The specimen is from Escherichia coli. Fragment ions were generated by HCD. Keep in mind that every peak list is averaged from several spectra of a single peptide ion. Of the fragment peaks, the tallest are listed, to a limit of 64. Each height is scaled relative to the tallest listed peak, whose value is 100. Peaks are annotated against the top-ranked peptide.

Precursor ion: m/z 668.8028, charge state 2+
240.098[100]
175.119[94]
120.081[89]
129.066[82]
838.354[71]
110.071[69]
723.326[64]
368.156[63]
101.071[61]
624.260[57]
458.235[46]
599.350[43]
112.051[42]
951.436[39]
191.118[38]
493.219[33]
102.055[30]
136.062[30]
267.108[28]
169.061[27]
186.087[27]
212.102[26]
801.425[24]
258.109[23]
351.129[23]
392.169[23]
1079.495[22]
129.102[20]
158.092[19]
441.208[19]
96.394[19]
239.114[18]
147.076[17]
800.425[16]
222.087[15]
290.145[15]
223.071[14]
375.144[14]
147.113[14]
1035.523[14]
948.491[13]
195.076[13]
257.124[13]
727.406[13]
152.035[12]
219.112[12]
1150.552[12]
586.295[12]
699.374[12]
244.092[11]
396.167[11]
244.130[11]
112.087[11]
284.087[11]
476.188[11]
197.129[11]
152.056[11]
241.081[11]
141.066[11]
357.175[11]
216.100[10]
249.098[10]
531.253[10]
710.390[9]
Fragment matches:
240.098 → b2-18
175.119 → y1
838.354 → y7
723.326 → y6
368.156 → b3-18
101.071 → imm. Q
624.260 → y5
951.436 → y8
493.219 → y4
102.055 → a1
258.109 → b2
392.169 → y3
1079.495 → y9
158.092 → y1-17
375.144 → y3-17
112.087 → imm. R-17
476.188 → y4-17
241.081 → b2-17
357.175 → int QLD
Peptide: EQQLDVMTGC[Carbamidomethyl]R
Est. probability: 0.99
Chemical formula: C52H89N17O20S2
Theoretical neutral mass: 1335.5911 Da
Share of listed intensity explained: 43%
Order taken from the database: E1-Q2, G9-C10